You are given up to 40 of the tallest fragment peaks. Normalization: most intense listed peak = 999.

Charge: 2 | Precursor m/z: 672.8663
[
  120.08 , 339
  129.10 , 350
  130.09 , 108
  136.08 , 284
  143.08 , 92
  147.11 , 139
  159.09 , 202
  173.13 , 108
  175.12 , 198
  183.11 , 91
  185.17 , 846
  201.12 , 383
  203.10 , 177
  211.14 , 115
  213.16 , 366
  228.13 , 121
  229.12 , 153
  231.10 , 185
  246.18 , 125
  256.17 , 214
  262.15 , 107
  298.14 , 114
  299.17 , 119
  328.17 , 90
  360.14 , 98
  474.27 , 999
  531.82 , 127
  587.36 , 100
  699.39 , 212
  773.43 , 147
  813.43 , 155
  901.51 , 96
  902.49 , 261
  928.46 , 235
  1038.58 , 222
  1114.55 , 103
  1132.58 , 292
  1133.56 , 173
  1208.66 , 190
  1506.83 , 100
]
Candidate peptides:
1. IVTEEWLPMVK: 99%
Mods: none; Calculated monoisotopic mass: 1343.7159 Da; Precursor mass error: +1.6 ppm; Share of listed intensity explained: 62%; Bonds covered: 7 of 10; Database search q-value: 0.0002; Protein: Dynein heavy chain, putative (Tb11.02.0760, Q386I6); Position in protein: 3473-3483; Residues whose order the peaks leave open: I1-V2, T3-E4, P8-M9
Ions assigned: y1 at 147.11; y2 at 246.18; y4 at 474.27; y5 at 587.36; y6 at 773.43; y7 at 902.49; y9 at 1132.58; b2 at 213.16; y1-H2O at 129.10; y1-NH3 at 130.09; y9-H2O at 1114.55; a2 at 185.17; internal-VT-CO at 173.13; internal-VT-H2O at 183.11; internal-VT at 201.12; internal-TE-CO at 203.10; internal-LP at 211.14; internal-TE at 231.10; internal-PMV at 328.17; internal-TEE at 360.14; imm. W at 159.09

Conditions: The sample was obtained from Trypanosoma brucei. Experimental condition: material: cells; time: bloodstream form. Enzyme used for proteolysis: trypsin. The instrument was Q Exactive. Where isotope peaks gave a fragment's charge, it was converted to its singly charged m/z.